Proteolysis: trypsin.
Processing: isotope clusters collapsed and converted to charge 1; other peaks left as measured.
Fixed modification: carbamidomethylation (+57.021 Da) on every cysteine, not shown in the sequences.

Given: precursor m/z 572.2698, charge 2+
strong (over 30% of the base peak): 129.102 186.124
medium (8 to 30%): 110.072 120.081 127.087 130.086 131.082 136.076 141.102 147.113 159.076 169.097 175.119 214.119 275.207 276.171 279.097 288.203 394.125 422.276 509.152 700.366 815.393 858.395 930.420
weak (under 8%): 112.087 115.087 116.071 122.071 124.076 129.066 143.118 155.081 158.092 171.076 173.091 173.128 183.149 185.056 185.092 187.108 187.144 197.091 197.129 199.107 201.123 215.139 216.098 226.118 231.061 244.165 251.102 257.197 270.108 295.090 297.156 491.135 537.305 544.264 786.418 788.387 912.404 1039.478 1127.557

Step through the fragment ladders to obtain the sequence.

At charge 2+, a precursor m/z of 572.2698 gives a neutral mass of 1142.525 Da.

We read the y series from the C-terminus, starting from water plus a proton (19.018):
y1 147.113: +128.095 = K
y2 275.207: +128.094 = K
y3 422.276: +147.069 = F
y4 537.305: +115.029 = D
y5 700.366: +163.061 = Y
y6 815.393: +115.027 = D
y7 930.420: +115.027 = D
How far from the last y ion to MH+? 213.11 = maybe G + R, or N + V; order not shown

These singly charged ions give only part of the sequence: [gap 213.11]DDYDFKK.

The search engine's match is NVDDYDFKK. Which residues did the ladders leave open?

- NV: calculated 213.111, observed 213.11
Whole peptide: calculated 1142.524 Da, measured 1142.525.

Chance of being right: 0.99
Labelled peaks:
120.081 → Imm-F
129.102 → y1-H2O
130.086 → y1-NH3
136.076 → Imm-Y
147.113 → y1
186.124 → a2
197.091 → b2-NH3
214.119 → b2
231.061 → int(DD)
251.102 → int(DY-CO)
257.197 → y2-H2O
275.207 → y2
276.171 → int(FK)
279.097 → int(DY)
394.125 → int(DDY)
422.276 → y3
509.152 → int(DDYD)
537.305 → y4
700.366 → y5
815.393 → y6
912.404 → y7-H2O
930.420 → y7